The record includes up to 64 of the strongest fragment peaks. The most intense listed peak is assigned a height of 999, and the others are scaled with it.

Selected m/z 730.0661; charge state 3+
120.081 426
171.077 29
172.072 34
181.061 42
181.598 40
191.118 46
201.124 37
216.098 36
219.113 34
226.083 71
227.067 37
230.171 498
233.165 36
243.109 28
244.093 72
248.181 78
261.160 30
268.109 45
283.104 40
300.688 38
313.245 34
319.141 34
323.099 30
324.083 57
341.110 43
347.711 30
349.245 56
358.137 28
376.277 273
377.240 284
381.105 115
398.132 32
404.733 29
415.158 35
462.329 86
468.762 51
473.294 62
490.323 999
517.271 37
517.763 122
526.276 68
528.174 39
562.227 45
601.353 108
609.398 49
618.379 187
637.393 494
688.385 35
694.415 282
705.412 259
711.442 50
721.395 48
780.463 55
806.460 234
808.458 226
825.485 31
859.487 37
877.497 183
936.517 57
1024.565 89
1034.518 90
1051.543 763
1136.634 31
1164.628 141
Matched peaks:
m/z 120.081: Imm-F
m/z 172.072: int(GN)
m/z 191.118: int(FA-CO)
m/z 216.098: int(SQ)
m/z 219.113: int(FA)
m/z 230.171: cleaved tag
m/z 233.165: int(IF-CO)
m/z 243.109: int(NQ)
m/z 244.093: int(QD)
m/z 261.160: int(IF)
m/z 319.141: int(FGN)
m/z 349.245: a1
m/z 358.137: int(NQD)
m/z 376.277: y1
m/z 377.240: b1
m/z 415.158: int(GNQD)
m/z 462.329: a2
m/z 473.294: y2-NH3
m/z 490.323: b2
m/z 601.353: y3-NH3
m/z 609.398: a3
m/z 618.379: y3
m/z 637.393: b3
m/z 688.385: y4-NH3
m/z 694.415: b4
m/z 705.412: y4
m/z 780.463: a5
m/z 806.460: y5
m/z 808.458: b5
m/z 859.487: y6-H2O
m/z 877.497: y6
m/z 936.517: b6
m/z 1024.565: y7
m/z 1034.518: b7-NH3
m/z 1051.543: b7
m/z 1136.634: a8
m/z 1164.628: b8
Call: [+229.1629]-FIFGNQDLFATSQNK[+229.1629]
Conf.: near certain, 99%
Elemental formula: C95[13C]8H156N22[15N]2O28
Monoisotopic mass: 2187.1730 Da
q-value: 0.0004
Source protein: E3 ubiquitin-protein ligase (Itch, A0A0G2K9T1)
Position in protein: 379-393
Species: Rattus norvegicus
Order not fixed by the main ion series: Q13-N14

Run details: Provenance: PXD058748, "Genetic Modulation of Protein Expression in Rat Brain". Origin (species): Rattus norvegicus. Proteolysis: trypsin. MS2 spectra: HCD, acquired on Orbitrap Fusion.